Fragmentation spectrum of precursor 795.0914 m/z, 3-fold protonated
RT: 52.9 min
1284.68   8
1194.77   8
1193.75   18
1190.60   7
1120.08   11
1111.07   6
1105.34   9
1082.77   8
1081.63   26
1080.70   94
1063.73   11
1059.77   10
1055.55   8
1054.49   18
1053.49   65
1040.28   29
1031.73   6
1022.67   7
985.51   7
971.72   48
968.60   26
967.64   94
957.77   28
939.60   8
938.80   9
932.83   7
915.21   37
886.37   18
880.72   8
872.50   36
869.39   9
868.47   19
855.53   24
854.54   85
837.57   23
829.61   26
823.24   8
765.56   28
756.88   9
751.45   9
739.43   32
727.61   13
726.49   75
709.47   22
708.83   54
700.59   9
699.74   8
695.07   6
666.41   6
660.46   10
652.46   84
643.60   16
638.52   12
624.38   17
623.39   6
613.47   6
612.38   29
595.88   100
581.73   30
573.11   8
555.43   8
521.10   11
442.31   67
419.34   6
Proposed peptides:
  (itraq8)-GFDDEANHLLLQNGLPAVR (prob. 0.99)
Mods: an iTRAQ 8-plex tag on the N-terminus
Formula: C98[13C]7H167N30[15N]O32
Error: -3.1 ppm
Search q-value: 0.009
Cleavage: one end was not made by the enzyme
Stretches of unproven order: G1-D3, A6-N7, P16-V18
Assignments:
442.31: y(4)
555.43: y(5)
612.38: y(6)
726.49: y(7)
854.54: y(8)
967.64: y(9)
1080.70: y(10)
1193.75: y(11)
823.24: y(15) 2+
880.72: y(16) 2+
624.38: b(3)
739.43: b(4)
868.47: b(5)
1053.49: b(7)
1190.60: b(8)
595.88: b(8) 2+
652.46: b(9) 2+
708.83: b(10) 2+
765.56: b(11) 2+
829.61: b(12) 2+
886.37: b(13) 2+
915.21: b(14) 2+
971.72: b(15) 2+
1105.34: b(18) 2+
1063.73: y(10)-NH3
643.60: b(9)-H2O 2+
613.47: y(6) 13C
727.61: y(7) 13C
855.53: y(8) 13C
869.39: b(5) 13C
968.60: y(9) 13C
1054.49: b(7) 13C
1081.63: y(10) 13C
1194.77: y(11) 13C

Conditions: The sample originates from Rattus rattus. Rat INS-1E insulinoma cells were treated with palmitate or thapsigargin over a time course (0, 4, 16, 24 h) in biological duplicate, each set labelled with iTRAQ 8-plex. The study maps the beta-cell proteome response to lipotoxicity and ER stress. Sample conditions: material: INS-1E insulinoma cells; strain: INS-1E. enzyme=trypsin. Instrument = LTQ Orbitrap Velos; fragmentation = CID. The fragment scans are low resolution (about ±0.5 m/z).